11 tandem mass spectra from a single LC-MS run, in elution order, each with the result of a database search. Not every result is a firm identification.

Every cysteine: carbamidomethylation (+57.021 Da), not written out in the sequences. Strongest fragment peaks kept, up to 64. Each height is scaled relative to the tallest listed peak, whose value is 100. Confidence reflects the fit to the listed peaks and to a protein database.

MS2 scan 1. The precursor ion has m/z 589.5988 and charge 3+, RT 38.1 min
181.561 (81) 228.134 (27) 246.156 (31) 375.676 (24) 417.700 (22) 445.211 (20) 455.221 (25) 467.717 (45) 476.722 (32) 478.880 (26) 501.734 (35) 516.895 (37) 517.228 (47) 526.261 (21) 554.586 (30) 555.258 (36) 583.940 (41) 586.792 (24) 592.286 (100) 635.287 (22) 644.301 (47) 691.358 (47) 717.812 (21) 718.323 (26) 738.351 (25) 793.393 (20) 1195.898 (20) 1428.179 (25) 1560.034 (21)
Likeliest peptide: unknown

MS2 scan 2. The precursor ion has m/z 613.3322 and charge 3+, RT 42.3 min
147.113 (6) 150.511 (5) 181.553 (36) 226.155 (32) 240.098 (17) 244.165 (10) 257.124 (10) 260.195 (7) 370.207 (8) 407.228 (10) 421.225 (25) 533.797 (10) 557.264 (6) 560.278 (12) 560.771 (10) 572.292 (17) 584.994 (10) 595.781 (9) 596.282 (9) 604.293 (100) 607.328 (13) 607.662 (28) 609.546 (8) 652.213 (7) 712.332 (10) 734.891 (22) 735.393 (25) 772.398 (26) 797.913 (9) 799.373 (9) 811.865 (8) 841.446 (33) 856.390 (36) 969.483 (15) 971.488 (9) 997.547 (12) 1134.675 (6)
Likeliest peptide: not identified

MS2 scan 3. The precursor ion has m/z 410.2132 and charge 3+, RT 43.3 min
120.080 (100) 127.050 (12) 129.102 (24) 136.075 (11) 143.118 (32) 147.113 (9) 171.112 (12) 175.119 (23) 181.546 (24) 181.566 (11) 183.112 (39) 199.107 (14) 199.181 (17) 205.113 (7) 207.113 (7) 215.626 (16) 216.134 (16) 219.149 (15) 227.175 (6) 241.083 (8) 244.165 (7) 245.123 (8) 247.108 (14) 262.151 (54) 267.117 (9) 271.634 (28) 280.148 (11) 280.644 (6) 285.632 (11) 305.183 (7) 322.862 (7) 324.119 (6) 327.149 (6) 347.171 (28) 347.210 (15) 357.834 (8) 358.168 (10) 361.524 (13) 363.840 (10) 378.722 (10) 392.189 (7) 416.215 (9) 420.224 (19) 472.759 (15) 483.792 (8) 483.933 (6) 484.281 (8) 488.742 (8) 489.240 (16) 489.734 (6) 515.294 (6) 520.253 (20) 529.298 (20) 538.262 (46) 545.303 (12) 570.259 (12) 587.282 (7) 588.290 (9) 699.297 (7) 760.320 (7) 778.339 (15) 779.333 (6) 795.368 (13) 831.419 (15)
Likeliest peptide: no peptide assigned

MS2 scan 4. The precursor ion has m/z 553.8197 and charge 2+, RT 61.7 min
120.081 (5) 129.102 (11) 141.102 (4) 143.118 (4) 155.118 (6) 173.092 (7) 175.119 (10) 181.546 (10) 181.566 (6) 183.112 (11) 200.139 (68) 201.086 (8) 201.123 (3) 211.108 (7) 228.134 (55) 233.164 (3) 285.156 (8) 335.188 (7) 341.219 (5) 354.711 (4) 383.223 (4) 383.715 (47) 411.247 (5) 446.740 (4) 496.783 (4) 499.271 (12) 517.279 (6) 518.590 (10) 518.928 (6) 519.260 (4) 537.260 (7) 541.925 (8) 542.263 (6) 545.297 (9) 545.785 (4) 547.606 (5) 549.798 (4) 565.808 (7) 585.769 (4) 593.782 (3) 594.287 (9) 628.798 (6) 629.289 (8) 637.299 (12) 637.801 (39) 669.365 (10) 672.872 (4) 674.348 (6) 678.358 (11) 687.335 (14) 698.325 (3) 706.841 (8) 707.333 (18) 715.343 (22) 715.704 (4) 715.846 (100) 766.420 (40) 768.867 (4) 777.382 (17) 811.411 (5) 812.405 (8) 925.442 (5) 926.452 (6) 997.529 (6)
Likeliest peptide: INIPPPSVNR
Est. probability: 0.40
Next best: anything else, 0.60
Matched peaks: 200.139: a2; 228.134: b2; 383.715: y7(2+); 766.420: y7; 175.119: y1; 669.365: y6; 211.108: b2-NH3; 335.188: y6(2+); 341.219: b3

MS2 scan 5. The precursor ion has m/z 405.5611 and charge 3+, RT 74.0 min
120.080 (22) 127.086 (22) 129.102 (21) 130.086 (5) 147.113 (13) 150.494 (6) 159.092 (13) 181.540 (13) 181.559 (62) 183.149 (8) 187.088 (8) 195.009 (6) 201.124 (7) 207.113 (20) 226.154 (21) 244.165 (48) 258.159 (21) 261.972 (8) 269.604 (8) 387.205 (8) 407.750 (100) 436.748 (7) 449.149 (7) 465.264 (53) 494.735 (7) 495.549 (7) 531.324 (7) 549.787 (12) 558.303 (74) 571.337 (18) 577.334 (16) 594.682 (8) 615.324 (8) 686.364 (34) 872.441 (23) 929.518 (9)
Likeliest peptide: VWDVRPFAPK
Est. probability: 0.95
Next best: none found
Matched peaks: 407.750: y7(2+); 558.303: y9(2+); 465.264: y8(2+); 244.165: y2; 120.080: imm(F); 258.159: a2; 226.154: y2-H2O; 129.102: y1-H2O; 147.113: y1; 159.092: imm(W); 549.787: y9-NH3(2+); 929.518: y8; 130.086: y1-NH3

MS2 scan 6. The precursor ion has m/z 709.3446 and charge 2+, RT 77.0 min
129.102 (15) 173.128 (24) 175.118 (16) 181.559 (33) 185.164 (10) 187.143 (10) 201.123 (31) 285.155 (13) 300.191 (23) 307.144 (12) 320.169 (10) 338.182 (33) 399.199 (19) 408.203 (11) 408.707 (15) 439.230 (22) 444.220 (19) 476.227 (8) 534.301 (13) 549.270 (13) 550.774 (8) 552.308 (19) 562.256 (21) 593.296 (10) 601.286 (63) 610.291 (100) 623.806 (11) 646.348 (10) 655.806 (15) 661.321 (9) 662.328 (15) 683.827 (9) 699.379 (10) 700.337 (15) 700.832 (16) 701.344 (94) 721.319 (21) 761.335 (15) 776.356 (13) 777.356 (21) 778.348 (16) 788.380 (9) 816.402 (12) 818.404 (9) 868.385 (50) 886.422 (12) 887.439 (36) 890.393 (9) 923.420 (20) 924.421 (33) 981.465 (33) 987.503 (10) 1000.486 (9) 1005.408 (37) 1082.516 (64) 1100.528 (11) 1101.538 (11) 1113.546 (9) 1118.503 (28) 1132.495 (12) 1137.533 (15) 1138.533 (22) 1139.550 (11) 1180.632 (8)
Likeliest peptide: SLVIDEGEDDLGR
Est. probability: 0.85
Next best: anything else, 0.15
Matched peaks: 1005.408: y9; 201.123: b2; 1118.503: y10; 173.128: a2; 300.191: b3; 700.832: precursor-NH3(2+); 175.118: y1; 700.337: precursor-H2O(2+); 761.335: y7; 890.393: y8

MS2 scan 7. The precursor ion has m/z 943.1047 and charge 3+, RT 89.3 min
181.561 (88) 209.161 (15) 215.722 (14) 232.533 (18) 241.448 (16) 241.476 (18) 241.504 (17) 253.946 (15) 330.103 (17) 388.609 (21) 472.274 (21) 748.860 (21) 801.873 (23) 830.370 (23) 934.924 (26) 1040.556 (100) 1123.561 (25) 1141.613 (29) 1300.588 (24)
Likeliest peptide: no confident match

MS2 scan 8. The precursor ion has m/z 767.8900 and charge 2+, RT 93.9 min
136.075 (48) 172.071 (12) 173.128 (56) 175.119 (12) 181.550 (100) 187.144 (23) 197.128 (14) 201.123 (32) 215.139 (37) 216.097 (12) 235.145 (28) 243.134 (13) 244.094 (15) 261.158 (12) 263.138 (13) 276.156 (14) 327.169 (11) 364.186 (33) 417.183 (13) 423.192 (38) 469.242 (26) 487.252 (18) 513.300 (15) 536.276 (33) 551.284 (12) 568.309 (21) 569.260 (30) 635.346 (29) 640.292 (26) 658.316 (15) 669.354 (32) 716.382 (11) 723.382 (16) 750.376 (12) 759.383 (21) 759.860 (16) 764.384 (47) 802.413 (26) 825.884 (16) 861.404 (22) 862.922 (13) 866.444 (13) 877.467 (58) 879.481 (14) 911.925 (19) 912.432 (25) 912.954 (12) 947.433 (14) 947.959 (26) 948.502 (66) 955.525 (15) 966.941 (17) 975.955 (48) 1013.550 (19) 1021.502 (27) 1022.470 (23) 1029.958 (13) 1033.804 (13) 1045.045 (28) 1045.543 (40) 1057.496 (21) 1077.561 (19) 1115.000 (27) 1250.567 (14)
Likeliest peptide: ELTNEALEVLM(ox)EK
Est. probability: 0.95
Next best: none found
Matched peaks: 948.502: y8; 877.467: y7; 764.384: y6; 423.192: y3; 215.139: a2; 536.276: y4; 569.260: b5-H2O; 635.346: y5; 640.292: b6-H2O; 759.383: precursor-NH3(2+); 1013.550: y9-CH4SO; 1077.561: y9; 658.316: b6; 276.156: y2; 243.134: b2

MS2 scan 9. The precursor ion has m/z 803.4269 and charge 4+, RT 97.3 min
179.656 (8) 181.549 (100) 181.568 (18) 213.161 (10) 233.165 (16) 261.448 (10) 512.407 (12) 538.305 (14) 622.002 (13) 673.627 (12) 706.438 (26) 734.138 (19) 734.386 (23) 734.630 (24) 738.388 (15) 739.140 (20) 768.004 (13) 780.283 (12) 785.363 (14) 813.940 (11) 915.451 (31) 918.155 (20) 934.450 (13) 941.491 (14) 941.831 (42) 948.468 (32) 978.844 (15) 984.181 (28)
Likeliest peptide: unidentified

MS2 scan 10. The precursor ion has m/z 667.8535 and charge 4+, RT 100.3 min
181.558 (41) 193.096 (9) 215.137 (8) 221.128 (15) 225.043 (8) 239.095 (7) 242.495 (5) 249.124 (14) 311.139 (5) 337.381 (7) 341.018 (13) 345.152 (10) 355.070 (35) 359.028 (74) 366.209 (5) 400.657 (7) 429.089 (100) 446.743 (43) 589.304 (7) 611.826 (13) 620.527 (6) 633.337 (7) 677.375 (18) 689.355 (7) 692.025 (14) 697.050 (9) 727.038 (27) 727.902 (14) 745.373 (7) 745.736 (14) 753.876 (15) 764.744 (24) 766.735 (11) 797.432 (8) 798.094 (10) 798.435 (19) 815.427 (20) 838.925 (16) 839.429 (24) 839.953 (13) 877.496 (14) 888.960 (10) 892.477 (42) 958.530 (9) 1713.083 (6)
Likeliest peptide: no reliable match

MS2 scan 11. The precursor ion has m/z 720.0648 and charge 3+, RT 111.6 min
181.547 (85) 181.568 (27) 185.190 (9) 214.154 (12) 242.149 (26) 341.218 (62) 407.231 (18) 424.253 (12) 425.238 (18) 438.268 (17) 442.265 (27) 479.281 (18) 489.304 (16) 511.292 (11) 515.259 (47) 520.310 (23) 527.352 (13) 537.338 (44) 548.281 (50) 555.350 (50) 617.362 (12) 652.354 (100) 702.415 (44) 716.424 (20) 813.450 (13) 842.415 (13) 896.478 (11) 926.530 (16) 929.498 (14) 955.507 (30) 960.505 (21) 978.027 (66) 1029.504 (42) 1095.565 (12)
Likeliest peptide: no peptide assigned

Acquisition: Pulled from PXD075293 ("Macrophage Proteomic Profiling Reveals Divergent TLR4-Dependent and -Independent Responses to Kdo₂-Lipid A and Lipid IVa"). The sample under study is from Mus musculus. The sample: strain: immortalized bone-marrow-derived macrophages (iBMDM); material: cells; genotype: wild type; treatment: Pam3CSK4 priming then transfected Kdo2-lipid A (double stimulation); time: 6 h priming then 24 h transfection. For digestion, trypsin was used. Spectra were recorded on LTQ Orbitrap Elite using HCD fragmentation.